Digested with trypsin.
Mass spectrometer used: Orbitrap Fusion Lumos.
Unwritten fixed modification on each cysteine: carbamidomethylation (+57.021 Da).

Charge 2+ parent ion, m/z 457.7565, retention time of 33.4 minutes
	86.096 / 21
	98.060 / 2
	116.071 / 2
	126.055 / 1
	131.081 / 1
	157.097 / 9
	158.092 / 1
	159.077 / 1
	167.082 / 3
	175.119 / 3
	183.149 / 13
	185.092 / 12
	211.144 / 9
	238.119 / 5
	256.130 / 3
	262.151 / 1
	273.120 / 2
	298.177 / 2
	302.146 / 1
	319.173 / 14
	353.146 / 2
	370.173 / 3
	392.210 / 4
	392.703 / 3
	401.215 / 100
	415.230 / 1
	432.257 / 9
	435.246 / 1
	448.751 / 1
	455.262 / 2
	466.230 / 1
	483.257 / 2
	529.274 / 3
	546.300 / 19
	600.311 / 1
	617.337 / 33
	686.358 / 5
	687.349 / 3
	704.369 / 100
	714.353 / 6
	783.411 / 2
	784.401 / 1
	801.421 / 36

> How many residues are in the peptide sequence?
A total of 9 residues.

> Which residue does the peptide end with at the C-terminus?
Arginine [R].

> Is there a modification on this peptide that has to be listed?
No, nothing to report.

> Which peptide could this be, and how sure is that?
LPSANLGSR
Confidence: very high

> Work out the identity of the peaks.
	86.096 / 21 imm(L/I)
	98.060 / 2 ?
	116.071 / 2 ?
	126.055 / 1 ?
	131.081 / 1 SA-CO internal
	157.097 / 9 PS-CO internal
	158.092 / 1 y1-NH3
	159.077 / 1 SA internal
	167.082 / 3 PS-H2O internal
	175.119 / 3 y1
	183.149 / 13 a2
	185.092 / 12 PS internal
	211.144 / 9 b2
	238.119 / 5 PSA-H2O internal
	256.130 / 3 PSA internal
	262.151 / 1 y2
	273.120 / 2 SAN internal
	298.177 / 2 b3
	302.146 / 1 y3-NH3
	319.173 / 14 y3
	353.146 / 2 ?
	370.173 / 3 PSAN internal
	392.210 / 4 y8-H2O^2
	392.703 / 3 y8-NH3^2
	401.215 / 100 y8^2
	415.230 / 1 y4-NH3
	432.257 / 9 y4
	435.246 / 1 ?
	448.751 / 1 precursor-H2O^2
	455.262 / 2 a5
	466.230 / 1 b5-NH3
	483.257 / 2 b5
	529.274 / 3 y5-NH3
	546.300 / 19 y5
	600.311 / 1 y6-NH3
	617.337 / 33 y6
	686.358 / 5 y7-H2O
	687.349 / 3 y7-NH3
	704.369 / 100 y7
	714.353 / 6 ?
	783.411 / 2 y8-H2O
	784.401 / 1 y8-NH3
	801.421 / 36 y8

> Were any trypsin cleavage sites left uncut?
Zero.

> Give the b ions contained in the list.
b2, b3 and b5.